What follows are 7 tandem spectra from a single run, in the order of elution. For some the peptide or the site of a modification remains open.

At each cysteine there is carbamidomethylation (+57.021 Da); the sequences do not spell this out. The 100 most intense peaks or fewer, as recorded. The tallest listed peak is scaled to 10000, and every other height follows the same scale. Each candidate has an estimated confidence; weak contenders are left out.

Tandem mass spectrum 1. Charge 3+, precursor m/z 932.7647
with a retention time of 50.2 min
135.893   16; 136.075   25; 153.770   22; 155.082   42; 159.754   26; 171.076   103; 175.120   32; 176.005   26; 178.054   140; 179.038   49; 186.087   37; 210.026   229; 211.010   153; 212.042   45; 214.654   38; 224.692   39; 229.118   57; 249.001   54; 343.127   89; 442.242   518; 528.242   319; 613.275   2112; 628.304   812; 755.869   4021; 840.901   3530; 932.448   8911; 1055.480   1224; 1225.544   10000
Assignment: GEQGPP[Oxidation]GPTGPQGPIGQP[Oxidation]GPSGADGEP[Oxidation]GPR
Certainty: long shot, 30%
Peak assignments: y1 175.120 | y4 442.242 | y6 628.304 | y11 1055.480 | y11 2+ 528.242 | y13 1225.544 | y13 2+ 613.275 | int. GP 155.082 | int. P[Oxidation]G 171.076 | int. QG 186.087

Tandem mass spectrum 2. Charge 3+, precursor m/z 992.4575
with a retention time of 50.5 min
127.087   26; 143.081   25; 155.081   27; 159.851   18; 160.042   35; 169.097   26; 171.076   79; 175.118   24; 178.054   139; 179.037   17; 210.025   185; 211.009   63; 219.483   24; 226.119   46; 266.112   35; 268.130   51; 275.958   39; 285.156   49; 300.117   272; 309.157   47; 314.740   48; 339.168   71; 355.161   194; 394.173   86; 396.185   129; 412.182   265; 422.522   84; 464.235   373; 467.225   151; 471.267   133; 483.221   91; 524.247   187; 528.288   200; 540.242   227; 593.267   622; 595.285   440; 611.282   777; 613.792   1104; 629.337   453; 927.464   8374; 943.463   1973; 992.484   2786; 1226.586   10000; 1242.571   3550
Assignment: GP[Oxidation]P[Oxidation]GAAGAP[Oxidation]GPQGFQGPAGEP[Oxidation]GEP[Oxidation]GQTGPAGAR
Certainty: long shot, 10%
Next best: GPP[Oxidation]GAAGAP[Oxidation]GP[Oxidation]QGFQGPAGEP[Oxidation]GEP[Oxidation]GQTGPAGAR (long shot, 10%); GPP[Oxidation]GAAGAP[Oxidation]GPQGFQGP[Oxidation]AGEP[Oxidation]GEP[Oxidation]GQTGPAGAR (long shot, 10%)
The peaks do not settle the modification site.
Peak assignments (best match): y1 175.118 | y5 471.267 | y6 528.288 | y7 629.337 | y10 927.464 | y10 2+ 464.235 | y13 1226.586 | y13 2+ 613.792 | b2 171.076 | b5 412.182 | b6 483.221 | b7 540.242 | b8 611.282 | b3-H2O 266.112 | b5-H2O 394.173 | b8-H2O 593.267 | a2 143.081 | int. GP-CO 127.087 | int. GP 155.081 | int. PA 169.097 | int. PQ 226.119 | int. P[Oxidation]GP 268.130 | int. GEP[Oxidation] 300.117 | int. AP[Oxidation]GP 339.168 | int. P[Oxidation]P[Oxidation]GA 355.161 | int. P[Oxidation]GPQ 396.185

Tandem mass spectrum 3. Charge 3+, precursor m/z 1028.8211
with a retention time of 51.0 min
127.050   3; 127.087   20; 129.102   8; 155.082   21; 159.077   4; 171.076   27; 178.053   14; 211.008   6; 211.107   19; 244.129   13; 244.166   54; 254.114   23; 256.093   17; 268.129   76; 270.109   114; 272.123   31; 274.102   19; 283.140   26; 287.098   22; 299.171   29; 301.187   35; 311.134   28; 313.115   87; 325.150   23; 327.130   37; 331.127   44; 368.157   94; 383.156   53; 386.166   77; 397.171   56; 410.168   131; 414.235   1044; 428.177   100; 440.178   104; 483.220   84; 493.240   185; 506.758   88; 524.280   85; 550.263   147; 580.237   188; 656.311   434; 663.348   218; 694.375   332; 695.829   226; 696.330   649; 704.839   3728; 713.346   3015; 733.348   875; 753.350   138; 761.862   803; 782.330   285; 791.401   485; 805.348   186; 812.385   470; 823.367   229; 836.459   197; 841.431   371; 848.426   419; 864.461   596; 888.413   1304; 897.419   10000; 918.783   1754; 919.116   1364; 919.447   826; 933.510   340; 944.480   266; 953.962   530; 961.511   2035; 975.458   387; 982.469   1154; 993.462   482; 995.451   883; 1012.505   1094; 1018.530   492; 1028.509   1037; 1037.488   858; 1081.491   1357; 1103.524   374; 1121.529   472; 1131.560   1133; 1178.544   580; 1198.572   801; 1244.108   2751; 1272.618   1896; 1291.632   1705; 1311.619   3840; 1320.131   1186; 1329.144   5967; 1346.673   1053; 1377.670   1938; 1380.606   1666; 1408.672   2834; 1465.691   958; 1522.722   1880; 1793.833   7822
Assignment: GDTGPP[Oxidation]GPQGLQGLP[Oxidation]GTGGPP[Oxidation]GENGKP[Oxidation]GEP[Oxidation]GPK
Certainty: likely, 70%
Peak assignments: y2 244.166 | y3 301.187 | y4 414.235 | y7 713.346 | y10 1012.505 | y10 2+ 506.758 | y12 1198.572 | y13 1311.619 | y13 2+ 656.311 | y14 1408.672 | y14 2+ 704.839 | y15 1465.691 | y15 2+ 733.348 | y16 1522.722 | y16 2+ 761.862 | y17 2+ 812.385 | y19 1793.833 | y19 2+ 897.419 | y20 2+ 953.962 | y21 2+ 982.469 | y24 2+ 1131.560 | y26 2+ 1244.108 | y27 2+ 1272.618 | y28 2+ 1329.144 | y29 2+ 1377.670 | b3 274.102 | b4 331.127 | b5 428.177 | b11 993.462 | b12 1121.529 | b13 1178.544 | b14 1291.632 | y1-H2O 129.102 | y14-H2O 2+ 695.829 | y16-NH3 2+ 753.350 | y19-H2O 2+ 888.413 | y22-H2O 2+ 1037.488 | y28-H2O 2+ 1320.131 | b3-H2O 256.093 | b4-H2O 313.115 | b5-H2O 410.168 | b7-H2O 580.237 | b9-H2O 805.348 | b11-H2O 975.458 | int. GP-CO 127.087 | int. GP 155.082 | int. TG 159.077 | int. P[Oxidation]G 171.076 | int. PP[Oxidation] 211.107 | int. P[Oxidation]GT-H2O 254.114 | int. GPP[Oxidation] 268.129 | int. P[Oxidation]GT 272.123 | int. GPQ 283.140 | int. QGL 299.171 | int. GPP[Oxidation]G 325.150 | int. P[Oxidation]GTGG 386.166 | int. PP[Oxidation]GE 397.171 | int. P[Oxidation]GTGGP 483.220 | int. PP[Oxidation]GPQ 493.240 | int. PQGLQ 524.280 | int. PP[Oxidation]GPQG 550.263

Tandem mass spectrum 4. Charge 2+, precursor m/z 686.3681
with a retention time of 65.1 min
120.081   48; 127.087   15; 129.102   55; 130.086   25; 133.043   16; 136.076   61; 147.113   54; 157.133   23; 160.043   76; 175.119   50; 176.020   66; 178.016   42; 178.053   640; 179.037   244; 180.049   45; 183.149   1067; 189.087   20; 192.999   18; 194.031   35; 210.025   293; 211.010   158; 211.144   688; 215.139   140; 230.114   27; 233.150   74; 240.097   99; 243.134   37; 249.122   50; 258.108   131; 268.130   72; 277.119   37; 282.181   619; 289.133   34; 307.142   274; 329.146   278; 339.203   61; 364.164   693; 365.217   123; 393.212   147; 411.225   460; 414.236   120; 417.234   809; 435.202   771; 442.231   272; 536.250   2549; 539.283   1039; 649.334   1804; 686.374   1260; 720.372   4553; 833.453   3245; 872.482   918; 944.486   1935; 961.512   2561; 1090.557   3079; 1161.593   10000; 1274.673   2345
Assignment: PLAEQIAITAGCK
Certainty: near certain, 99%
Peak assignments: y1 147.113 | y2 307.142 | y3 364.164 | y4 435.202 | y5 536.250 | y6 649.334 | y7 720.372 | y8 833.453 | y8 2+ 417.234 | y9 961.512 | y10 1090.557 | y11 1161.593 | y12 1274.673 | b2 211.144 | b3 282.181 | b4 411.225 | b5 539.283 | y1-H2O 129.102 | y1-NH3 130.086 | y2-H2O 289.133 | y9-NH3 944.486 | b4-H2O 393.212 | a2 183.149 | int. IT 215.139 | int. TAG 230.114 | int. EQ-H2O 240.097 | int. EQ 258.108 | int. AEQ 329.146 | int. LAEQ 442.231 | immonium C(cam) 133.043

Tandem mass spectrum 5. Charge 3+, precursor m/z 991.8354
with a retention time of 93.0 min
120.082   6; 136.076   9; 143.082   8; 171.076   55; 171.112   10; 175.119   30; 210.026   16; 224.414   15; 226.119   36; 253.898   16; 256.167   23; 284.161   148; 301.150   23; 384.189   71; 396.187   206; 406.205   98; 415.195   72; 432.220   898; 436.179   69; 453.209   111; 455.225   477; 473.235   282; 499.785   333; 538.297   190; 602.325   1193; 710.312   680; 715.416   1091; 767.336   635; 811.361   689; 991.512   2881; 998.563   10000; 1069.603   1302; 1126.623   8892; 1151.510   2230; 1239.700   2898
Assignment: GPSGEAGTAGP[Oxidation]P[Oxidation]GTP[Oxidation]GPQGLLGAP[Oxidation]GILGLP[Oxidation]GSR
Certainty: long shot, 30%
Next best: GPSGEAGTAGPP[Oxidation]GTP[Oxidation]GP[Oxidation]QGLLGAP[Oxidation]GILGLP[Oxidation]GSR (long shot, 5%)
The peaks do not settle the modification site.
Peak assignments (best match): y1 175.119 | y4 432.220 | y6 602.325 | y7 715.416 | y10 998.563 | y10 2+ 499.785 | y11 1069.603 | y12 1126.623 | y13 1239.700 | y4-NH3 415.195 | b9-H2O 710.312 | b10-H2O 767.336 | int. GP[Oxidation]-CO 143.082 | int. GP[Oxidation] 171.076 | int. GL 171.112 | int. PQ 226.119 | int. P[Oxidation]GI 284.161 | int. AGTA 301.150 | int. P[Oxidation]GPQ 396.187 | int. P[Oxidation]GPQG 453.209

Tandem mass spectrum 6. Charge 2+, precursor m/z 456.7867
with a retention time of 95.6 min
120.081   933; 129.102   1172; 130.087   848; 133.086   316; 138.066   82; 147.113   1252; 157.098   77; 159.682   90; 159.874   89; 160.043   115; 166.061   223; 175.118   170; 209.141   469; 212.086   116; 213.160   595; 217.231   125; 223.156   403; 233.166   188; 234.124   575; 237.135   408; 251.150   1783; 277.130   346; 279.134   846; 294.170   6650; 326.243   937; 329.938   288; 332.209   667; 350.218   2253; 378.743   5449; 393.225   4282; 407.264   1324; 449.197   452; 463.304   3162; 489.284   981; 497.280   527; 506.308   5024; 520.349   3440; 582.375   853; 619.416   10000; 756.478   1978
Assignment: [Carbamyl]-LHVLLFK
Certainty: very likely, 90%
Peak assignments: y1 147.113 | y3 407.264 | y4 520.349 | y5 619.416 | y6 756.478 | y6 2+ 378.743 | b1 157.098 | b3 393.225 | b4 506.308 | y1-NH3 130.087 | a1 129.102 | int. HV-CO 209.141 | int. VL 213.160 | int. HV 237.135 | int. VLL 326.243 | int. HVL 350.218 | int. HVLL 463.304 | immonium F 120.081

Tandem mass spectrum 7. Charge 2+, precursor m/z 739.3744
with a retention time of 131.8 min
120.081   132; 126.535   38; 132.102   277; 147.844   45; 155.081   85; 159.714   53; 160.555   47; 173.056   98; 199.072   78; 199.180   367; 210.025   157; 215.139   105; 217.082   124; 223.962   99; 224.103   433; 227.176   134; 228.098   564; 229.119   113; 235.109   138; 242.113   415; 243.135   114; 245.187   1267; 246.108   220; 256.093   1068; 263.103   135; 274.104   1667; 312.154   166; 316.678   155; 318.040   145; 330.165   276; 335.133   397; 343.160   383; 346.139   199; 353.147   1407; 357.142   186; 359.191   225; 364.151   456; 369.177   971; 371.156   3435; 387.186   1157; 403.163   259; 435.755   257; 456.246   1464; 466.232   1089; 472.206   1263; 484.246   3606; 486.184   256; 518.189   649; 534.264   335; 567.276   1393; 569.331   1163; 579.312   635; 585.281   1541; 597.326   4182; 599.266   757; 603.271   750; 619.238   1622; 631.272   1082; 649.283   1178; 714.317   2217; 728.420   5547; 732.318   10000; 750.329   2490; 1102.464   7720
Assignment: DGTIDFTPGSELLI
Certainty: very likely, 90%
Peak assignments: y1 132.102 | y2 245.187 | y7 728.420 | b2 173.056 | b3 274.104 | b4 387.186 | b6 649.283 | b7 750.329 | y2-H2O 227.176 | b3-H2O 256.093 | b4-H2O 369.177 | b6-H2O 631.272 | b7-H2O 732.318 | b11-H2O 1102.464 | a3 246.108 | a4 359.191 | int. PG 155.081 | int. SE-H2O 199.072 | int. TI 215.139 | int. SE 217.082 | int. PGS-H2O 224.103 | int. ID 229.119 | int. DF-CO 235.109 | int. PGS 242.113 | int. EL 243.135 | int. DF 263.103 | int. TID-H2O 312.154 | int. TID 330.165 | int. TPGS 343.160 | int. DFT-H2O 346.139 | int. DFT 364.151 | int. PGSE 371.156 | int. PGSELL 597.326 | immonium F 120.081

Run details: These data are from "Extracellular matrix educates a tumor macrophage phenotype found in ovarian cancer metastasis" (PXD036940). The specimen is from Homo sapiens. Decellularized tissue sections; ECM enriched, solubilized in 8 M urea, reduced, alkylated, Lys-C and trypsin digested; label-free nanoUPLC-MS/MS (Orbitrap), Mascot search. Proteolysis: trypsin. MS used: Q Exactive.